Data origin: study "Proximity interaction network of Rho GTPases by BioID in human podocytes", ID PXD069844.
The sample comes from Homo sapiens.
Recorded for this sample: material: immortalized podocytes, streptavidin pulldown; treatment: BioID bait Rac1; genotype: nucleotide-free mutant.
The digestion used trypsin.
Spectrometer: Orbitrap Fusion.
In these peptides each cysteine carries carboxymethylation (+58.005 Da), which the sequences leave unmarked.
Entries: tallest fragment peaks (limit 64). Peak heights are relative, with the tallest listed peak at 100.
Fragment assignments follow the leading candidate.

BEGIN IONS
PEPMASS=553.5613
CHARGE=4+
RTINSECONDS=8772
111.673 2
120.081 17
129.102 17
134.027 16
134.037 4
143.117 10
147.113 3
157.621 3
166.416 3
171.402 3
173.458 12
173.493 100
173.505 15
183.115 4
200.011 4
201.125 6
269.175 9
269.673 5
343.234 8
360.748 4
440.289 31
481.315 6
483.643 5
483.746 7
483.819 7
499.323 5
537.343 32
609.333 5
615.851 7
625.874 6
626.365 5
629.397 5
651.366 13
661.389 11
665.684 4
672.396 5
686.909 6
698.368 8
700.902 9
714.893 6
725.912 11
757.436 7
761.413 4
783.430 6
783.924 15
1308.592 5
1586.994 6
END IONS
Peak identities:
| m/z | ion |
|---|---|
| 120.08 | immonium F |
| 129.10 | y1-H2O |
| 143.12 | a2 |
| 147.11 | y1 |
| 183.12 | int. TV-H2O |
| 201.13 | int. TV |
| 269.18 | y5++ |
| 343.23 | y3 |
| 440.29 | y4 |
| 481.32 | b5-H2O |
| 499.32 | b5 |
| 537.34 | y5 |
| 615.85 | b11++ |
| 625.87 | y11++ |
| 651.37 | b12++ |
| 661.39 | y12++ |
| 698.37 | y6 |
| 700.90 | b13++ |
| 725.91 | y13++ |
| 757.44 | b14++ |
| 761.41 | b7 |
| 783.43 | y14++ |
Suggested sequence: GLKTVFDEAIRAVLCPPPVK (0.99)
Modified residues: only the fixed ones | Molecular formula: C101H167N25O28S | Calculated monoisotopic mass: 2210.2133 Da | Error: +1.3 ppm | Bonds covered: 13 of 19 | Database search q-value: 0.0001 | Precursor neutral mass: 2210.216 Da | Residues whose order the peaks leave open: G1-V5, I10-R11, P18-V19